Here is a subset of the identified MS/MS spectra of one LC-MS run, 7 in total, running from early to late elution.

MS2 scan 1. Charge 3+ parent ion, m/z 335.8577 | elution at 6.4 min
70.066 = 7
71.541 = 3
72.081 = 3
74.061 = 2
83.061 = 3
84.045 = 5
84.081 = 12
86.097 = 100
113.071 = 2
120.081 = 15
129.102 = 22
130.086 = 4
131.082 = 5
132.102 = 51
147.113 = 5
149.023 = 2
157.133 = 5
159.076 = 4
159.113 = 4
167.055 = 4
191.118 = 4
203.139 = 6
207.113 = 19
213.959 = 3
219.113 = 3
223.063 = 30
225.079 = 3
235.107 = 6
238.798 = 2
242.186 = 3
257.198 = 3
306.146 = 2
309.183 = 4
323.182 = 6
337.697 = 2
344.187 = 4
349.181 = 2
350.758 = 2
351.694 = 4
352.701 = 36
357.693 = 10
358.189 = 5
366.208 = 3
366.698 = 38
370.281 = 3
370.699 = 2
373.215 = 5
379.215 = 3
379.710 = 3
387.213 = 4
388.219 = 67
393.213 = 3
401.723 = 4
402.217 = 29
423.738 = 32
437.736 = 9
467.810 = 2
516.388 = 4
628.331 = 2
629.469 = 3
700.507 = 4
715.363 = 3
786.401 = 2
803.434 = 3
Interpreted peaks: 132.102 is y1, 203.139 is y2, 323.182 is b5^2, 366.698 is b6^2, 803.434 is b7, 402.217 is b7^2, 437.736 is b8^2, 628.331 is b5-NH3, 715.363 is b6-NH3, 357.693 is b6-H2O^2, 358.189 is b6-NH3^2, 786.401 is b7-NH3, 393.213 is b7-H2O^2, 131.082 is int(SA-CO), 159.076 is int(SA), 84.045 is Q-NH3 immonium, 86.097 is L/I immonium, 120.081 is F immonium
First choice: RRFGQSAAL
Posterior probability: 95%
Modifications: none
Theoretical neutral mass: 1004.5516 Da
Bonds covered: 4 of 8

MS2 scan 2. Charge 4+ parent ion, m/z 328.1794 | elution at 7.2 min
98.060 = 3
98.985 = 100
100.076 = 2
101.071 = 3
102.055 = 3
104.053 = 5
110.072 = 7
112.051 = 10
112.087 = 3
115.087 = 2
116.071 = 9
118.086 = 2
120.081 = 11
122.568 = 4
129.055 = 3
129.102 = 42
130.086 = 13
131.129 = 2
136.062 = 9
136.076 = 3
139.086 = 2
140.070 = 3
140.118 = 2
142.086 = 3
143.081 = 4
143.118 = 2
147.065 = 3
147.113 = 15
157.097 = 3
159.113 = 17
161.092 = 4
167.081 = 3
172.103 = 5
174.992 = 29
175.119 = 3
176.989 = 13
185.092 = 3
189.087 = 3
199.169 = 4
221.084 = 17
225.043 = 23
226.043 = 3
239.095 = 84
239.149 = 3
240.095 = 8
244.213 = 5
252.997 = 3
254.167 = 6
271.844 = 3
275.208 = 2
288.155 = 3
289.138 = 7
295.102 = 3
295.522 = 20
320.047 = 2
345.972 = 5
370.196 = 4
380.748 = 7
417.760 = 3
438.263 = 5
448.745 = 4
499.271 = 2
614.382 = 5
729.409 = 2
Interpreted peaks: 147.113 is y1, 275.208 is y2, 380.748 is y6^2, 254.167 is y6^3, 438.263 is y7^2, 189.087 is b2, 129.102 is y1-H2O, 130.086 is y1-NH3, 161.092 is a2, 104.053 is M immonium, 112.087 is R-NH3 immonium
First choice: STM[Oxidation]VDVRVMKK
Posterior probability: 90%
Modifications: oxidation on M3
Theoretical neutral mass: 1308.6894 Da
Bonds covered: 5 of 10

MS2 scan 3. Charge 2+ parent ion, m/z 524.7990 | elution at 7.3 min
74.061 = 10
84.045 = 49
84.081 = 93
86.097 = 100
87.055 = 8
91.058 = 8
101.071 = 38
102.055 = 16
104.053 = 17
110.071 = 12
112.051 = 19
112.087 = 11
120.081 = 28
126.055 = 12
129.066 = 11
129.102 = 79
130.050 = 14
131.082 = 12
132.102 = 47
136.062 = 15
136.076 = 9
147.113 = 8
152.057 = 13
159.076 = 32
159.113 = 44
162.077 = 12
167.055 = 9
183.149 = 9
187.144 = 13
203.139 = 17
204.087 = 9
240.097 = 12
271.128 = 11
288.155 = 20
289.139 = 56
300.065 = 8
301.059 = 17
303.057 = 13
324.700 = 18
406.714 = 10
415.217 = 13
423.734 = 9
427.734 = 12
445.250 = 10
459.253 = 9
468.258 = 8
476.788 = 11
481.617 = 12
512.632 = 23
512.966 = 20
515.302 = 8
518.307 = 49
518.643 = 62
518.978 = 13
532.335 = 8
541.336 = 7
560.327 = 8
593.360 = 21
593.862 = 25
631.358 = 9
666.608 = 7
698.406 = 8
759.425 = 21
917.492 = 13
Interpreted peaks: 132.102 is y1, 203.139 is y2, 560.327 is b4, 631.358 is b5, 759.425 is b6, 423.734 is b7^2, 917.492 is b8, 459.253 is b8^2, 415.217 is b7-NH3^2, 532.335 is a4, 84.045 is Q-NH3 immonium, 84.081 is K-NH3 immonium, 86.097 is L/I immonium, 101.071 is Q immonium, 112.087 is R-NH3 immonium, 120.081 is F immonium
First choice: KRFQAQSAL
Posterior probability: 95%
Modifications: none
Theoretical neutral mass: 1047.5825 Da
Bonds covered: 5 of 8

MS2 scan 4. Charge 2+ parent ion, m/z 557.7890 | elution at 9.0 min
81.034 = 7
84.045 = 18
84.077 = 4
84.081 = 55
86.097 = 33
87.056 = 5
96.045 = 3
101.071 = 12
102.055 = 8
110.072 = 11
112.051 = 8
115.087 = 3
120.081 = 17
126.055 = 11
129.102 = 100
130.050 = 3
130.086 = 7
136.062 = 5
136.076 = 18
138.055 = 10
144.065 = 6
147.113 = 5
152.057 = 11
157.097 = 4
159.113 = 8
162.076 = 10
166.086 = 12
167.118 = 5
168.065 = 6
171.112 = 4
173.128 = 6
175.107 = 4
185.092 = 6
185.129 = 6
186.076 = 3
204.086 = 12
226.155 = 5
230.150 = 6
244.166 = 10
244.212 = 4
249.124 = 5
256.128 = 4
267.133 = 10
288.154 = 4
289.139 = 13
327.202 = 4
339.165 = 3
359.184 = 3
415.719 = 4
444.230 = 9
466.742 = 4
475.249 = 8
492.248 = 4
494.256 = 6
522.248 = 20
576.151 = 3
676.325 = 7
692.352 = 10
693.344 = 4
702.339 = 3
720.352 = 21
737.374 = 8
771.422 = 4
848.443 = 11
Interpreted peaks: 166.086 is y1, 267.133 is y2, 359.184 is b3, 522.248 is b4, 720.352 is b6, 848.443 is b7, 475.249 is b8^2, 249.124 is y2-H2O, 702.339 is b6-H2O, 415.719 is b7-H2O^2, 494.256 is a4, 692.352 is a6, 327.202 is int(PTK), 84.081 is K-NH3 immonium, 120.081 is F immonium, 136.076 is Y immonium
First choice: RAMYPTKTF
Posterior probability: 95%
Modifications: none
Theoretical neutral mass: 1113.5641 Da
Bonds covered: 5 of 8

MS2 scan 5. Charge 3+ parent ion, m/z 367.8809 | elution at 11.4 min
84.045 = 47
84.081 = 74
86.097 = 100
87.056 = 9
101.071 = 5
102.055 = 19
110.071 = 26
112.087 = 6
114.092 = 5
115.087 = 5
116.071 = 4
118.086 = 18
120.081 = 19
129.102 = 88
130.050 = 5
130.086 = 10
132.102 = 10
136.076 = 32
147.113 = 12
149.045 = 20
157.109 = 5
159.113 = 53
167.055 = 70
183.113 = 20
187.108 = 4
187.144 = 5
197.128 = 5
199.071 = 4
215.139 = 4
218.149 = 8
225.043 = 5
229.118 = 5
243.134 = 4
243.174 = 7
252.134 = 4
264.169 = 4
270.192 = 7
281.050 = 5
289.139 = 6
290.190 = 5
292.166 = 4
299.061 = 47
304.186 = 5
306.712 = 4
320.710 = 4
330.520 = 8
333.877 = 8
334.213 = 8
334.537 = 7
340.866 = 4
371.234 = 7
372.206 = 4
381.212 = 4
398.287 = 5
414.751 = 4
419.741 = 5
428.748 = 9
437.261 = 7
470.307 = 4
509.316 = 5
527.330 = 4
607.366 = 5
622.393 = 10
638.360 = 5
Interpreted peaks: 118.086 is y1, 270.192 is b2, 398.287 is b3, 527.330 is b4, 264.169 is b4^2, 320.710 is b5^2, 428.748 is b7^2, 229.118 is y2-NH3, 509.316 is b4-H2O, 419.741 is b7-H2O^2, 84.045 is E-H2O immonium, 84.081 is K-NH3 immonium, 86.097 is L/I immonium, 101.071 is Q immonium, 102.055 is E immonium, 112.087 is R-NH3 immonium
First choice: RLKELESQV
Posterior probability: 98%
Modifications: none
Theoretical neutral mass: 1100.6190 Da
Bonds covered: 6 of 8

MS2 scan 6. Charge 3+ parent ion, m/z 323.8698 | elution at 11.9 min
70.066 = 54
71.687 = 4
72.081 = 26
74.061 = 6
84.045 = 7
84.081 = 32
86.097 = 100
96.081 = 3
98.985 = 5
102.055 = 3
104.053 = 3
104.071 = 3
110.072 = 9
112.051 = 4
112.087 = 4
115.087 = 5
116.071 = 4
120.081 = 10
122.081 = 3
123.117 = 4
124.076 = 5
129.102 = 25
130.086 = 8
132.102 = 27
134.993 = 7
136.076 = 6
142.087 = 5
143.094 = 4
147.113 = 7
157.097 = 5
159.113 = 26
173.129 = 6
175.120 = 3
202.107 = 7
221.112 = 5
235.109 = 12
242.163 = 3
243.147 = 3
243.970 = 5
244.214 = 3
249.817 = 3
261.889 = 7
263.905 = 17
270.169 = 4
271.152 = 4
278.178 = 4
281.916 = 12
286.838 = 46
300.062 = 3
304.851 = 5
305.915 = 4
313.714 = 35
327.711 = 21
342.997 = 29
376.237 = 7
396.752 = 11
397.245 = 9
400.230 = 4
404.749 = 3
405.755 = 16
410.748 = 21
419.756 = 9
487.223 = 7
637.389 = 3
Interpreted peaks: 132.102 is y1, 278.178 is b5^2, 327.711 is b6^2, 376.237 is b7^2, 419.756 is b8^2, 397.245 is y4-H2O, 637.389 is b6-NH3, 410.748 is b8-H2O^2, 271.152 is int(RGG), 70.066 is P immonium, 72.081 is V immonium, 84.081 is K-NH3 immonium, 86.097 is L/I immonium, 112.087 is R-NH3 immonium
First choice: KRRGGVPSL
Posterior probability: 95%
Modifications: none
Theoretical neutral mass: 968.5879 Da
Bonds covered: 4 of 8

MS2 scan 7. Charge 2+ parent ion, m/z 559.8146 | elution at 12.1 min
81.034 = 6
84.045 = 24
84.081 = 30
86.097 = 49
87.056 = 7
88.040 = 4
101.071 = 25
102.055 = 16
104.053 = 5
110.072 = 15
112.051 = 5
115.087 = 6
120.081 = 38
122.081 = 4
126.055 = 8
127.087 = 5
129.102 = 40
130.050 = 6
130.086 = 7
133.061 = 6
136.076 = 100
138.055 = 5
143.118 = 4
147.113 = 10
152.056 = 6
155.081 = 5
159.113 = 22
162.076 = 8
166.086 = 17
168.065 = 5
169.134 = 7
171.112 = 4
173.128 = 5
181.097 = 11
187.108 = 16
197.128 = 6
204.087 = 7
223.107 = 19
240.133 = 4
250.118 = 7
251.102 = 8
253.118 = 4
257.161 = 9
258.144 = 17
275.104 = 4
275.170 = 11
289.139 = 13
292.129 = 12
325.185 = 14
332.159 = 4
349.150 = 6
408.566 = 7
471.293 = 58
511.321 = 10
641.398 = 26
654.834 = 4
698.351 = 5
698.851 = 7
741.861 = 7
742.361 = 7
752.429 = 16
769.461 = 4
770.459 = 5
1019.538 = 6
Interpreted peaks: 147.113 is y1, 275.170 is y2, 471.293 is y4, 641.398 is y6, 769.461 is y7, 187.108 is b2, 129.102 is y1-H2O, 130.086 is y1-NH3, 257.161 is y2-H2O, 258.144 is y2-NH3, 752.429 is y7-NH3, 332.159 is b3-H2O, 159.113 is a2, 143.118 is int(GL-CO), 169.134 is int(PV-CO), 171.112 is int(GL), 197.128 is int(PV), 223.107 is int(SY-CO), 251.102 is int(SY), 292.129 is int(YQ), 325.185 is int(PVQ), 349.150 is int(YQG), 84.045 is Q-NH3 immonium, 84.081 is K-NH3 immonium, 86.097 is L/I immonium, 101.071 is Q immonium, 136.076 is Y immonium
First choice: VSYQGLPVQK
Posterior probability: 99%
Modifications: none
Theoretical neutral mass: 1117.6132 Da
Bonds covered: 6 of 9

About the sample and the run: The sample was sourced from Homo sapiens. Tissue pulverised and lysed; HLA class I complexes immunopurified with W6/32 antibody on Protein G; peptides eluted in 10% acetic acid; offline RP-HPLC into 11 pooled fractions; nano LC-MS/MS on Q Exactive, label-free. Experimental condition: material: kidney tumour tissue; clinical group: renal cell carcinoma; extract: HLA class I immunopeptides (W6/32 immunoprecipitation); fraction: 1. Proteolytic digestion was not part of the sample preparation. Instrument = Q Exactive HF.